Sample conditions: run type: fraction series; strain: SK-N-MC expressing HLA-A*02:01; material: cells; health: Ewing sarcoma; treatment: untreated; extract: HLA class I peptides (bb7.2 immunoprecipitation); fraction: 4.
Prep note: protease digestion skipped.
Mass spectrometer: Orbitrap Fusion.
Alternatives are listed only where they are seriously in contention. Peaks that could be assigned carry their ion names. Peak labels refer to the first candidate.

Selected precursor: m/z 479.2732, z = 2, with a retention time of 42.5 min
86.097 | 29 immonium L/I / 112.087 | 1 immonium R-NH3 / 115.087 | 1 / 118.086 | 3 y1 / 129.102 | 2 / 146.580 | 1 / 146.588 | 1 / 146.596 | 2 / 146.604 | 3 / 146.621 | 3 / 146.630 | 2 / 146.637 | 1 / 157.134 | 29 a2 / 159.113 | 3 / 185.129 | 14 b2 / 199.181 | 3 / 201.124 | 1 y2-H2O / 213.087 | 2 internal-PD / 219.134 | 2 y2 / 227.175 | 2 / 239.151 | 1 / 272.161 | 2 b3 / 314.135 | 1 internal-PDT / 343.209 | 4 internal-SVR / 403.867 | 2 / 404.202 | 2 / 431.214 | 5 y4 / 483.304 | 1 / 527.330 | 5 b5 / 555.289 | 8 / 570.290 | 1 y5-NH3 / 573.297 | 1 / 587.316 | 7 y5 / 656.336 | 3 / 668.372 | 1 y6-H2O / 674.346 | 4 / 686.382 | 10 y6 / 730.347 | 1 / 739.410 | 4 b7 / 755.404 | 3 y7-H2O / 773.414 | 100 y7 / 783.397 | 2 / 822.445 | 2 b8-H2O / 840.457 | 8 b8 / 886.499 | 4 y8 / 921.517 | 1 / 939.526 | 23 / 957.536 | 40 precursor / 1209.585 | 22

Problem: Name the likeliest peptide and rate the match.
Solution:
- ALSVRPDTV 99%

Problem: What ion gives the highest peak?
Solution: m/z 773.414, ion y7, the last 7 residues (SVRPDTV), charge 1+.